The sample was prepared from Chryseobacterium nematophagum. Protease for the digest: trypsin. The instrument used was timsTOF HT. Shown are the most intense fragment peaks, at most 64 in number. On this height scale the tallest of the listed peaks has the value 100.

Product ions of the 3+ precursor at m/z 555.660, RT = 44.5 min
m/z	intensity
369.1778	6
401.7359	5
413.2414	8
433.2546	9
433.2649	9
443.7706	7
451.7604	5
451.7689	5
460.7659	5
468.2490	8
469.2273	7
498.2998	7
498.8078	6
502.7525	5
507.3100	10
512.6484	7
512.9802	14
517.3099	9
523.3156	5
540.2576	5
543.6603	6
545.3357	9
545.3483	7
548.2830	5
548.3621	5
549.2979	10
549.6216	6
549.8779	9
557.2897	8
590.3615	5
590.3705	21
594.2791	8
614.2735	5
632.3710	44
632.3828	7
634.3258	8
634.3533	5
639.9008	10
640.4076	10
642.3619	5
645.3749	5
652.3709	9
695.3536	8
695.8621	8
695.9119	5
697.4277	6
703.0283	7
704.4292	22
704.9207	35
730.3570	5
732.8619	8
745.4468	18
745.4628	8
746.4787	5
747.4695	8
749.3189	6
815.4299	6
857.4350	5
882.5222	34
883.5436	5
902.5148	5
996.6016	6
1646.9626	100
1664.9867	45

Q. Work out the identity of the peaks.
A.
m/z 545.3357: y5
m/z 632.3710: y6 +S
m/z 745.4628: y7 +L
m/z 882.5222: y8 +H
m/z 498.2998: y9++ +I
m/z 590.3615: y11++ +AL
m/z 639.9008: y12++ +V
m/z 704.4292: y13++ +E
m/z 512.6484: y14+++ +K
m/z 557.2897: b5
m/z 460.7659: b8++ +LIH
m/z 517.3099: b9++ +L
m/z 433.2546: y8-NH3++
m/z 695.9119: y13-NH3++
m/z 369.1778: b3-H2O
m/z 468.2490: b4-H2O
m/z 469.2273: b4-NH3
m/z 540.2576: b5-NH3
m/z 652.3709: b6-H2O
m/z 902.5148: b8-H2O
m/z 451.7604: b8-H2O++
m/z 1664.9867: precursor
m/z 413.2414: internal EVAL
m/z 640.4076: y12++ iso1

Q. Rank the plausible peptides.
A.
1) EKEVALIHLSSLIGR (firm)